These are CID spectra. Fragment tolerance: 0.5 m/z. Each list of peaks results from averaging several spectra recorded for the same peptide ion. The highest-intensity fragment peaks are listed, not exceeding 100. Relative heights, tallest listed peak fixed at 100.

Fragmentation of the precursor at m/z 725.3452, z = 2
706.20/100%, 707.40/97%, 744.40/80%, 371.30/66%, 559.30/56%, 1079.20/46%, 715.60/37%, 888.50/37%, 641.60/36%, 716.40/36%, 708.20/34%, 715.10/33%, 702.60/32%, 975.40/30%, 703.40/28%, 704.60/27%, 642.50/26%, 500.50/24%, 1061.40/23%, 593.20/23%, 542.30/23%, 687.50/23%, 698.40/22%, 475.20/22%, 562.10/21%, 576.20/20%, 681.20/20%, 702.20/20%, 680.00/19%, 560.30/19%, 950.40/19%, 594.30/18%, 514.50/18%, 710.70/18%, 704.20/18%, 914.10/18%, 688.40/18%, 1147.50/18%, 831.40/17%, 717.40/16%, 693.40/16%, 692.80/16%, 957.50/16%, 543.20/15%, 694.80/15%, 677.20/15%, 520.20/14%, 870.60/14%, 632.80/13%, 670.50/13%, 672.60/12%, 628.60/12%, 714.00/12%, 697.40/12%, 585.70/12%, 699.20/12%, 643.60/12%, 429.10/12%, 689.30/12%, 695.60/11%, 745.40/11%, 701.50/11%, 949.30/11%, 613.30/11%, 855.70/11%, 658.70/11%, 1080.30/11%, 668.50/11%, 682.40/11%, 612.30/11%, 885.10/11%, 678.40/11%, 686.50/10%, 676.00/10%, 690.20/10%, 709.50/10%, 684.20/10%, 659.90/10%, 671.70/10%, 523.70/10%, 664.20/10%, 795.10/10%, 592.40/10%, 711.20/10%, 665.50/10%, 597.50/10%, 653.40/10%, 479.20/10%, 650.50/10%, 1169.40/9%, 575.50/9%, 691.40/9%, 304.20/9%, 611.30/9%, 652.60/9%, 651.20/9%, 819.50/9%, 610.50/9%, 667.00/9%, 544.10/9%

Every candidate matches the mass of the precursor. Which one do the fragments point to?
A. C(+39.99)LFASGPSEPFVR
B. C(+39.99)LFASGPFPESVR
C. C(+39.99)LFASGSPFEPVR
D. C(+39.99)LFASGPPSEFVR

C. Matching b and y ions: 9 for A, 9 for B, 14 for C and 9 for D.

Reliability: 99%
Interpreted peaks: 371.30 (y(3)), 744.40 (y(6)), 831.40 (y(7)), 888.50 (y(8)), 975.40 (y(9)), 475.20 (b(4)), 562.10 (b(5)), 706.20 (b(7)), 950.40 (b(9)), 1079.20 (b(10)), 1061.40 (b(10)-H2O), 745.40 (y(6) M+1), 1080.30 (b(10) M+1)